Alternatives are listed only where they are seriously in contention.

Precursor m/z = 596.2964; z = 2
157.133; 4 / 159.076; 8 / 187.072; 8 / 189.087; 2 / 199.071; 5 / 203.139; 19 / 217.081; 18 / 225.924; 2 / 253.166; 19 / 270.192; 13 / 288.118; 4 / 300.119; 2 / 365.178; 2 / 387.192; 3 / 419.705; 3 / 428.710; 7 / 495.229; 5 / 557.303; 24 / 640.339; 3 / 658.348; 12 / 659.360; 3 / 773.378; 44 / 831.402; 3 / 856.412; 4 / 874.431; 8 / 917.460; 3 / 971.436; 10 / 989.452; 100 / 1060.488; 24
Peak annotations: 203.139 y2; 270.192 b2; 557.303 b5; 658.348 b6; 773.378 b7; 387.192 b7^2; 874.431 b8; 989.452 b9; 495.229 b9^2; 1060.488 b10; 253.166 b2-NH3; 640.339 b6-H2O; 856.412 b8-H2O; 428.710 b8-H2O^2; 971.436 b9-H2O; 159.076 TG internal; 187.072 GE internal; 189.087 TD-CO internal; 199.071 TD-H2O internal; 217.081 TD internal; 288.118 TGE internal
Peptide matches:
  IRTGETDTDAI - 0.99
PTMs: none
Formula: C48H82N14O21
Explained intensity: 94%
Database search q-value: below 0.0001
Organism: Pseudomonas aeruginosa
Observed mass: 1190.578 Da
Order not fixed by the main ion series: I1-R2, T3-E5

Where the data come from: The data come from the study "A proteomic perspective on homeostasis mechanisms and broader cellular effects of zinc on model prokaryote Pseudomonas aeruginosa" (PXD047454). The biological material was derived from Pseudomonas aeruginosa PAO1. enzyme=trypsin. Measurements were performed with Q Exactive as the instrument.